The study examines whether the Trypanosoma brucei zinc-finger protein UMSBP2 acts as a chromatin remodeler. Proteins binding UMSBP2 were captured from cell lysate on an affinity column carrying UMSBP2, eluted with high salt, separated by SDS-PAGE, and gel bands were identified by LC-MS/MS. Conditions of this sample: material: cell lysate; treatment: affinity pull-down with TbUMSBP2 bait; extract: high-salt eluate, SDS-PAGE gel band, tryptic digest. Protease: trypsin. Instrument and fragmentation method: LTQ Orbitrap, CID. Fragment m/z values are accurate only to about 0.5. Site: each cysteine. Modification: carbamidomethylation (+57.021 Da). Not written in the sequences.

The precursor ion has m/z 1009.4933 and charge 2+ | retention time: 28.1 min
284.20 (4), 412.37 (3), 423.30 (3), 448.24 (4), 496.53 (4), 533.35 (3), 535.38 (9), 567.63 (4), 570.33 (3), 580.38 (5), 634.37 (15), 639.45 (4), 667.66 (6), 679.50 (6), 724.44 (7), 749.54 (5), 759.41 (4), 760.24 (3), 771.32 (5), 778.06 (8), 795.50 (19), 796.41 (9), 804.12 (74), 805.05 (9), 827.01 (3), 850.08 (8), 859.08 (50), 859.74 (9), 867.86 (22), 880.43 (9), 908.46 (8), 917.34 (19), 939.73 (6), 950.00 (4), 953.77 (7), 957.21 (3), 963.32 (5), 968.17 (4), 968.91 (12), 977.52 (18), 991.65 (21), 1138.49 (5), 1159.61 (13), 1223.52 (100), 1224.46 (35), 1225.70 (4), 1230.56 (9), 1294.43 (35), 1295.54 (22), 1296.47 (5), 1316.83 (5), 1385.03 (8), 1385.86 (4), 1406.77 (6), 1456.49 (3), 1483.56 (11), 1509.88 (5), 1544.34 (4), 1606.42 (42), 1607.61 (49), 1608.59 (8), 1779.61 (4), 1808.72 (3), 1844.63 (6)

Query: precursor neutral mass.
M = (m/z − 1.00728) × 2 = 2016.972 Da.

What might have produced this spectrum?
* LAVQPSQAPVM(ox)MDVSSGER (confident)

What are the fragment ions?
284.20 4 b3
412.37 3 b4
423.30 3 ?
448.24 4 y4
496.53 4 ?
533.35 3 ?
535.38 9 y5
567.63 4 ?
570.33 3 ?
580.38 5 ?
634.37 15 y6
639.45 4 ?
667.66 6 ?
679.50 6 ?
724.44 7 b7
749.54 5 y7
759.41 4 ?
760.24 3 ?
771.32 5 ?
778.06 8 ?
795.50 19 b8
796.41 9 b8 iso1
804.12 74 y15^2
805.05 9 ?
827.01 3 ?
850.08 8 ?
859.08 50 y16-H2O^2
859.74 9 ?
867.86 22 y16^2
880.43 9 y8
908.46 8 y17-H2O^2
917.34 19 y17^2
939.73 6 ?
950.00 4 ?
953.77 7 ?
957.21 3 ?
963.32 5 ?
968.17 4 ?
968.91 12 ?
977.52 18 ?
991.65 21 b10
1138.49 5 b11
1159.61 13 ?
1223.52 100 y11
1224.46 35 y11 iso1
1225.70 4 ?
1230.56 9 ?
1294.43 35 y12
1295.54 22 y12 iso1
1296.47 5 ?
1316.83 5 ?
1385.03 8 ?
1385.86 4 ?
1406.77 6 ?
1456.49 3 ?
1483.56 11 b14
1509.88 5 y14
1544.34 4 ?
1606.42 42 y15
1607.61 49 y15 iso1
1608.59 8 ?
1779.61 4 ?
1808.72 3 ?
1844.63 6 ?

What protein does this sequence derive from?
Mitochondrial RNA binding protein (Tb08.26A17.830, D6XL11), residues 211 to 229.